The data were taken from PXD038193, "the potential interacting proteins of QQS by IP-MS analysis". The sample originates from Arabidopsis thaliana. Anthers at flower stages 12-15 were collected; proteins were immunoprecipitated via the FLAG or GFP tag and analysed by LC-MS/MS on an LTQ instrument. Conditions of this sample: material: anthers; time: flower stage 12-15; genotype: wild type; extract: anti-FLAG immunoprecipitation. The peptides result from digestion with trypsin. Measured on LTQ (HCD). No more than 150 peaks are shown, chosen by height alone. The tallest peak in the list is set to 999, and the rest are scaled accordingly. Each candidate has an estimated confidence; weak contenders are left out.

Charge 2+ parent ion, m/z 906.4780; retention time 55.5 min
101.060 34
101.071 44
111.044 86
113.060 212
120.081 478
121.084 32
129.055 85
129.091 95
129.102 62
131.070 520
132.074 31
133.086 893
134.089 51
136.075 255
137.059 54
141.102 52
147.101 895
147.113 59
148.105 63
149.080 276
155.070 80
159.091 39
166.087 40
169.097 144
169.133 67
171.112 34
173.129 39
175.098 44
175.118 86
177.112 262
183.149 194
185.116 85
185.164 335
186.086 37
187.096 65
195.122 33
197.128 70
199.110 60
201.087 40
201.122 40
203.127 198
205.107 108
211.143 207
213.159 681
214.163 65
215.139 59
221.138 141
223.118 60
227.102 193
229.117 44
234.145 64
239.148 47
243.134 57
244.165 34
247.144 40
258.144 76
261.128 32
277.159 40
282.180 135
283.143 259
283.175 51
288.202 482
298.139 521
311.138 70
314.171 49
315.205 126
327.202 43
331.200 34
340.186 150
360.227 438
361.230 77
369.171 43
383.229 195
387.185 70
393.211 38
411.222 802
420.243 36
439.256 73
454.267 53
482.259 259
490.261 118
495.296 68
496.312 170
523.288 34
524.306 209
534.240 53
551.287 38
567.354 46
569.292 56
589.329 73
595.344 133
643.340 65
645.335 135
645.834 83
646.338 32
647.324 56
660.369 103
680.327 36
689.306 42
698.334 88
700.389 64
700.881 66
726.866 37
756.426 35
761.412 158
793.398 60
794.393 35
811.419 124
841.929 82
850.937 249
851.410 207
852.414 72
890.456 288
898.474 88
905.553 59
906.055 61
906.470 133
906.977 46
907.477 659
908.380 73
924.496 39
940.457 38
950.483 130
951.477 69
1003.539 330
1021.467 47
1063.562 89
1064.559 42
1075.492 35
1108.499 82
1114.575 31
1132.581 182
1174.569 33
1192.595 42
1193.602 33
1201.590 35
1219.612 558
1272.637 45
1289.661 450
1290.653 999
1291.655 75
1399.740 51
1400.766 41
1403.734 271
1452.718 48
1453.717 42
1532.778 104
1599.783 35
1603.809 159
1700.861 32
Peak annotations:
y1 147.113
y4 534.240
y5 647.324
y7 851.410
y8 950.483
y9 1063.562
y10 1192.595
y11 1289.661
y11(2+) 645.335
y12 1452.718
y12(2+) 726.866
y13 1599.783
b2 213.159
b3 360.227
b4 523.288
y1-H2O 129.102
y2-H2O 258.144
y3-H2O 387.185
y11-NH3 1272.637
a2 185.164
a4 495.296
prec(2+) 906.470
int(PEI) 340.186
int(PEIV) 439.256
int(PEIVGF) 643.340
immonium F 120.081
immonium Y 136.075
immonium F iso1 121.084
b2 iso1 214.163
b3 iso1 361.230
y11(2+) iso1 645.834
y11(2+) iso2 646.338
y7 iso1 852.414
prec(2+) iso1 906.977
y9 iso1 1064.559
y10 iso1 1193.602
y12 iso1 1453.717
Candidates, best first:
1. LVFYPEIVGFIEEEK, probability 0.99
Modified residues: none; Molecular formula: C88H130N16O25; Theoretical neutral mass: 1810.9393 Da; Mass error: +1.2 ppm; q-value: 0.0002; Stretches of unproven order: L1-V2, G9-F10